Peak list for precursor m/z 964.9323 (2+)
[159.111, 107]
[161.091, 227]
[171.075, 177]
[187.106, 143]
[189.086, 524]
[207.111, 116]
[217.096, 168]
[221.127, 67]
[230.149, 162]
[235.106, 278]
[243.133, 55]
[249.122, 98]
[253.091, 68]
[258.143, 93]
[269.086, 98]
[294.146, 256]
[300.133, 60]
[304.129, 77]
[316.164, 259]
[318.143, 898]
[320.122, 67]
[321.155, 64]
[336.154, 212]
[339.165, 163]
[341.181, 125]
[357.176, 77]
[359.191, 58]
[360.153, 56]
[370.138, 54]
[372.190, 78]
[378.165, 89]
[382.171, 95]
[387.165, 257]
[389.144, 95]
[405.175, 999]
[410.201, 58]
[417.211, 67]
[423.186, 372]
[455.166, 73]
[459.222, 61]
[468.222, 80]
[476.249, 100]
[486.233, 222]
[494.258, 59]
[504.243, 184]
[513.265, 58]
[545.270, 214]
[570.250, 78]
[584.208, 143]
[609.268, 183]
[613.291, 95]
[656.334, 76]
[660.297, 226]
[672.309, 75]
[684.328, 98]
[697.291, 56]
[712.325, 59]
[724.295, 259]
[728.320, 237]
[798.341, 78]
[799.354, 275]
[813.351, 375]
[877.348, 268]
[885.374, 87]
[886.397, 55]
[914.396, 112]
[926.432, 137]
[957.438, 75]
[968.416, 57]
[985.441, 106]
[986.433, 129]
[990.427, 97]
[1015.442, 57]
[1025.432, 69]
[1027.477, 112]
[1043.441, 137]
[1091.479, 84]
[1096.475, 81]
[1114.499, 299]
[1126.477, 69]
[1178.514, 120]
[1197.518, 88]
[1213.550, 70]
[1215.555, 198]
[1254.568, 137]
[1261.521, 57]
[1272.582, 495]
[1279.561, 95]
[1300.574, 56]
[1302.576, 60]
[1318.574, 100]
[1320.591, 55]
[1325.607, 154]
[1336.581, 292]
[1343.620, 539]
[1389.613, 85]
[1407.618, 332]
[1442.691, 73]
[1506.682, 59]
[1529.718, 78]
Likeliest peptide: STFSVAGTSTLH[Oxidation]DWEM[Oxidation]K (uncertain, 50%); STFSVAGTSTLH[Oxidation]DW[Oxidation]EMK (uncertain, 40%)
These differ only in where the modification sits.
Protein match: Lipid/polyisoprenoid-binding YceI-like domain-containing protein (Fjoh_1780, A5FJ04)
Residues: 37-53
Protein's organism: Flavobacterium johnsoniae
Observed mass: 1927.850 Da
Interpreted peaks for the leading candidate: 161.091 = a2, 171.075 = b2-H2O, 189.086 = b2, 230.149 = y2-CH4SO, 258.143 = int. SVA, 294.146 = y2, 318.143 = b3-H2O, 336.154 = b3, 359.191 = y3-CH4SO, 382.171 = int. LH[Oxidation]D, 405.175 = b4-H2O, 423.186 = b4, 455.166 = int. H[Oxidation]DW, 504.243 = b5-H2O, 545.270 = y4-CH4SO, 584.208 = int. H[Oxidation]DWE, 609.268 = y4, 660.297 = y5-CH4SO, 724.295 = y5, 813.351 = y6-CH4SO, 877.348 = y6, 926.432 = y7-CH4SO, 990.427 = y7, 1027.477 = y8-CH4SO, 1091.479 = y8, 1178.514 = y9, 1215.555 = y10-CH4SO, 1272.582 = y11-CH4SO, 1279.561 = y10, 1318.574 = y11-H2O, 1320.591 = b13, 1336.581 = y11, 1343.620 = y12-CH4SO, 1389.613 = y12-H2O, 1407.618 = y12, 1442.691 = y13-CH4SO, 1506.682 = b14, 1529.718 = y14-CH4SO

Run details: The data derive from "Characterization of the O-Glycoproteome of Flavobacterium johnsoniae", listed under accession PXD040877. The sample material stems from Flavobacterium johnsoniae UW101. Conditions of this sample: strain: UW101; material: soluble fraction; extract: SDS-PAGE gel bands, trypsin digest. Digest: trypsin. Data acquired on Orbitrap Fusion Lumos.